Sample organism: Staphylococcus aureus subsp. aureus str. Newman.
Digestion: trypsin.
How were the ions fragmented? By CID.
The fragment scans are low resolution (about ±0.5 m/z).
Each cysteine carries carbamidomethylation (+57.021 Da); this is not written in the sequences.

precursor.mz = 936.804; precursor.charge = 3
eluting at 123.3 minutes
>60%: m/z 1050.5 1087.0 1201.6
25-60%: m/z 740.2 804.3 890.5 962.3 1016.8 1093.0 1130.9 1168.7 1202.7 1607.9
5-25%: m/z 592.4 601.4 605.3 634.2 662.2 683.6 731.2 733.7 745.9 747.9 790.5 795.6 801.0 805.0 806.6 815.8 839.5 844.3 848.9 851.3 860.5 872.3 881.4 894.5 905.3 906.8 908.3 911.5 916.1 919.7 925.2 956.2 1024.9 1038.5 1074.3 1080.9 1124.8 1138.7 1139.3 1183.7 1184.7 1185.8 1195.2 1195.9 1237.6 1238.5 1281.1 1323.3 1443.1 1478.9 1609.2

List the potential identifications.
VIDDIFKNYEQIEPTIEVENGNTK
How sure: 99%
Could also be: none

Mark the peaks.
1201.6 is y11; 1202.7 is y11 isotope; 804.3 is b13++; 1607.9 is b13; 890.5 is y8; 740.2 is b12++; 1074.3 is b18++; 1195.9 is b20++; 683.6 is b11++; 1184.7 is y11-NH3; 601.4 is y11++; 851.3 is y15++; 1024.9 is b17++; 795.6 is b13-H2O++; 894.5 is b15-H2O++; 1183.7 is y20++ or y11-H2O; 1478.9 is b12; 1138.7 is b19++; 1281.1 is b22++; 1185.8 is y11-NH3 isotope; 1237.6 is b10; 662.2 is y6; 1238.5 is b10 isotope